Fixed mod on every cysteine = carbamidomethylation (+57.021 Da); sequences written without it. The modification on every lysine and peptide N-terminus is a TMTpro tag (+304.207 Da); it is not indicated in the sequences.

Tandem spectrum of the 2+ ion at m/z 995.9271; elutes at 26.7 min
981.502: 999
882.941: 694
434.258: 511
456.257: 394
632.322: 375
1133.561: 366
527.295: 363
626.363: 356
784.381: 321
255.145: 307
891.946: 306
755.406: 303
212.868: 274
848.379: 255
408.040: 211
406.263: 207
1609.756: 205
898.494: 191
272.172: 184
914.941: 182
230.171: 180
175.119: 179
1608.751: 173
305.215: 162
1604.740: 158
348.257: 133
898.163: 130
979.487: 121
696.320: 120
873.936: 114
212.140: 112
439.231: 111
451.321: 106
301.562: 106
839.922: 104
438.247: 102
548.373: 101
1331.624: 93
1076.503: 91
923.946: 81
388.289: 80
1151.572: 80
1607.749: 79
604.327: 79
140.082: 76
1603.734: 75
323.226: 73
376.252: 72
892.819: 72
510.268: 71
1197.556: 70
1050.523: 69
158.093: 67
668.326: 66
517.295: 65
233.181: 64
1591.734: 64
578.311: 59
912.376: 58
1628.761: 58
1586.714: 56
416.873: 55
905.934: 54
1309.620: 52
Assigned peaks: 175.119 is y1, 272.172 is y2, 456.257 is y4, 527.295 is y5, 626.363 is y6, 755.406 is y7, 981.502 is y9, 434.258 is b1, 696.320 is b3, 158.093 is y1-NH3, 255.145 is y2-NH3, 438.247 is y4-H2O, 439.231 is y4-NH3, 510.268 is y5-NH3, 1050.523 is y10-H3PO4, 1197.556 is y11-H3PO4, 517.295 is b2-CH4SO, 632.322 is b3-CH4SO, 912.376 is b5-H3PO4, 406.263 is a1, 668.326 is a3, 305.215 is tag ion
Shortlist: {"EM(+15.99)DM(+15.99)S(+79.97)PEEVAPSPR": 0.99}
Modified residues: oxidation on M2, oxidation on M4 and phosphorylation on S5; Formula: C72[13C]7H129N18[15N]2O33PS2; Share of listed intensity explained: 46%; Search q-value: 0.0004; Organism: Mus musculus; Neutral mass: 1989.840 Da; Stretches of unproven order: M2-D3, M4-S5, P6-E7, P11-S12

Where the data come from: The origin of the sample is Mus musculus. The enzyme used for digestion was trypsin. Acquisition: HCD on Q Exactive HF.